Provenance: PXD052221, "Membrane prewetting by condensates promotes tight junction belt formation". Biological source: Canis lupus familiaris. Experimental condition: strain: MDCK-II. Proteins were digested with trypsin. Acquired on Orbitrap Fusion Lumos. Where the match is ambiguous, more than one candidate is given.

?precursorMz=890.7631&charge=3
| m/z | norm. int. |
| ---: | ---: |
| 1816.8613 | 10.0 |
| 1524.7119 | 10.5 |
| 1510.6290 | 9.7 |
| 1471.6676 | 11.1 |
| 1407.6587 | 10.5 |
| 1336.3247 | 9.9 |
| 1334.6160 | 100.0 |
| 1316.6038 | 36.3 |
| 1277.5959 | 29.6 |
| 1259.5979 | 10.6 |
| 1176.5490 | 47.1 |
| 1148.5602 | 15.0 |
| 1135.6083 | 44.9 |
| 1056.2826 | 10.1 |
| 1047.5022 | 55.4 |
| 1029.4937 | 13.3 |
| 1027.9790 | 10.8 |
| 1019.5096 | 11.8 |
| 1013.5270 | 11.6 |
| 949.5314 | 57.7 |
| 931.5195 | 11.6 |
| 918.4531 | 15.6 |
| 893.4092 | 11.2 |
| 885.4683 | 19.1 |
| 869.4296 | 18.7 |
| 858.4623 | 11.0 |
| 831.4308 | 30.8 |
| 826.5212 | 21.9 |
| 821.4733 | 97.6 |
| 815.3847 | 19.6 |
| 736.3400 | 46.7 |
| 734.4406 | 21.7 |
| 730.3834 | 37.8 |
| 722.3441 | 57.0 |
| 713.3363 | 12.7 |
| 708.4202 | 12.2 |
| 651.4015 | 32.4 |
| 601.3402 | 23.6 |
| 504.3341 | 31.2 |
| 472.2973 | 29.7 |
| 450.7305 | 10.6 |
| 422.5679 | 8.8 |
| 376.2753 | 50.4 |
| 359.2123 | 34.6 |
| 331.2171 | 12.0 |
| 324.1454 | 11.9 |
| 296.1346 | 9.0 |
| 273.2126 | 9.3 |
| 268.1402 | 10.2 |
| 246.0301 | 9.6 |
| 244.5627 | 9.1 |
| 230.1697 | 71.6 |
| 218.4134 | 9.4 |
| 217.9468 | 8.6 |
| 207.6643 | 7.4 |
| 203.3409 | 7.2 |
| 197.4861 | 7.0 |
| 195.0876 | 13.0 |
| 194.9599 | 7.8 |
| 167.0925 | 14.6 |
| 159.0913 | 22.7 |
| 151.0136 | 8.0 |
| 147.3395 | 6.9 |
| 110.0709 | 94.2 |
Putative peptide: (+229.16)-ELEETSEETGHWQSM(+15.99)FQK(+229.16) (prob. 99%)
Modifications: a TMT 6/10/11-plex tag on the N-terminus, oxidation on M15 and a TMT 6/10/11-plex tag on K18
Molecular formula: C110[13C]8H178N26[15N]2O40S
Calculated monoisotopic mass: 2669.2685 Da
Cleavages seen: 16 of 17
Species: Canis lupus
Precursor neutral mass: 2669.267 Da
Order not shown by the fragments: S14-M15
Assigned peaks: 376.28: y1 +K(+229.16); 504.33: y2 +Q; 651.40: y3 +F; 885.47: y5 +SM(+15.99); 1013.53: y6 +Q; 359.21: b1 +(+229.16)-E; 472.30: b2 +L; 601.34: b3 +E; 730.38: b4 +E; 831.43: b5 +T; 918.45: b6 +S; 1047.50: b7 +E; 1176.55: b8 +E; 1277.60: b9 +T; 1334.62: b10 +G; 1471.67: b11 +H; 736.34: b11^2; 893.41: b13^2 +WQ; 734.44: y4-64; 821.47: y5-64; 949.53: y6-64; 1135.61: y7-64; 1029.49: b7-18; 1316.60: b10-18; 331.22: a1; 1019.51: a7; 869.43: precursor-64^3; 167.09: internal GH-28; 195.09: internal GH; 296.13: internal TGH; 324.15: internal HW; 110.07: Imm-H; 159.09: Imm-W; 230.17: whole tag